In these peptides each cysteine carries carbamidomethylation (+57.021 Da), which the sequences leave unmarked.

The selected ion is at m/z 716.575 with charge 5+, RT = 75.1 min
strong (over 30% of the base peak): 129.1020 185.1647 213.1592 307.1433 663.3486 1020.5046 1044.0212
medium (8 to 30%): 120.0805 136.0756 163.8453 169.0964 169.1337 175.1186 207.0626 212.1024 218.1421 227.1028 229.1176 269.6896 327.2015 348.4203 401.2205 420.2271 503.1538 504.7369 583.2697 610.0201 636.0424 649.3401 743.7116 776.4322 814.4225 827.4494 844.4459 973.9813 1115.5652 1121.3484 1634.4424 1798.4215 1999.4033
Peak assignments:
mz,ion
120.0805,imm(F)
129.1020,y1-H2O
185.1647,a2
212.1024,int(NP)
213.1592,b2
227.1028,int(PE)
229.1176,int(ID)
307.1433,y2
327.2015,b3
420.2271,y3
663.3486,y5
743.7116,y19+++
776.4322,y6
1020.5046,y8
1044.0212,b19++
1115.5652,y9-H2O
Assignment: LVNPEELKQDAIDAVEQHGIVFIDEIDKICK - highly likely, 90%
Mods: only the fixed ones; Elemental formula: C158H256N40O52S; Monoisotopic mass: 3577.8338 Da; Explained intensity: 55%; Backbone bonds with an ion: 9 of 30; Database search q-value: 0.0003; Protein's organism: Escherichia coli; Order not fixed by the main ion series: L1-V2, P4-I12, D13-G19, I20-I23, D24-E25, D27-K28, C30-K31

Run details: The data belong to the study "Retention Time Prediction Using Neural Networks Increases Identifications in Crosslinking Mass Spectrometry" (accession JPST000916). The biological material was derived from Escherichia coli. Conditions of this sample: material: Fanconi anaemia monoubiquitin ligase complex; extract: SCX fractionation; fraction: SCX 25 to 28. Cleavage enzyme: trypsin. What were the spectra measured on? Q Exactive.